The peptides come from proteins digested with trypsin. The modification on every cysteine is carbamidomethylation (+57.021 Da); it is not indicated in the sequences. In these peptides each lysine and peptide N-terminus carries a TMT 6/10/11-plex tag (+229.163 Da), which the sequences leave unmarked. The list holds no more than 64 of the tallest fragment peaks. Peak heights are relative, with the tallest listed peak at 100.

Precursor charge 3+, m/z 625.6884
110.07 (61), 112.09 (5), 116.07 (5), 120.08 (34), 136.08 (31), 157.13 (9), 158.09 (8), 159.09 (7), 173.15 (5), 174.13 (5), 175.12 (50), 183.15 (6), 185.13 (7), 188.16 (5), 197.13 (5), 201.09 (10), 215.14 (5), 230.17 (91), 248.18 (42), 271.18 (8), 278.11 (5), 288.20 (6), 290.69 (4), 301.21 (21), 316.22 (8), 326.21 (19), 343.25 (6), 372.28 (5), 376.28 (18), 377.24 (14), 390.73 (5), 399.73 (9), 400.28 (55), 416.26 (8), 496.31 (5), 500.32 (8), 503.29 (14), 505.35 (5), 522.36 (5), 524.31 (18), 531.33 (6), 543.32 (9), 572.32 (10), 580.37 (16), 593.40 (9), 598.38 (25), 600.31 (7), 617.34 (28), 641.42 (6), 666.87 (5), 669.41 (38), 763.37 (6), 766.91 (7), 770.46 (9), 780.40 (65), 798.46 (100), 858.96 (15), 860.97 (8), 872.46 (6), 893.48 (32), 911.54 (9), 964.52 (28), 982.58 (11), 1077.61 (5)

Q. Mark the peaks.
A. 798.46 (b6+), 230.17 (tag ion), 780.40 (y7+), 400.28 (b2+), 175.12 (y1+), 669.41 (b5+), 893.48 (y8+), 136.08 (imm. Y), 617.34 (y6+), 964.52 (y9+), 598.38 (b4+), 301.21 (b1+), 580.37 (b4-H2O+), 503.29 (y5+), 982.58 (b8+), 201.09 (internal AE), 911.54 (b7+), 770.46 (a6+), 157.13 (internal LA-CO), 158.09 (y1-NH3+), 271.18 (y2-NH3+), 416.26 (y4+), 600.31 (y6-NH3+), 185.13 (internal LA), 288.20 (y2+), 763.37 (y7-NH3+), 641.42 (a5+), 372.28 (a2+), 1077.61 (y10+), 278.11 (internal YN), 197.13 (internal VP), 112.09 (imm. R-NH3)

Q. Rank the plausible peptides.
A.
  AVPTAELAIYNSGAIR: 99%

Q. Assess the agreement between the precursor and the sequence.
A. The error is -1.6 ppm relative to the theoretical m/z of 625.6894.

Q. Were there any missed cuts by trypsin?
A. Missed cleavages: none.

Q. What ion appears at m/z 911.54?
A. m/z 911.54 represents b7+, namely the first 7 residues (AVPTAEL), charge 1+.

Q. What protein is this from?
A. 5'-nucleotidase (Synpcc7942_0770, Q31Q67), residues 355 to 370; it is shared, with other genes numbering 1.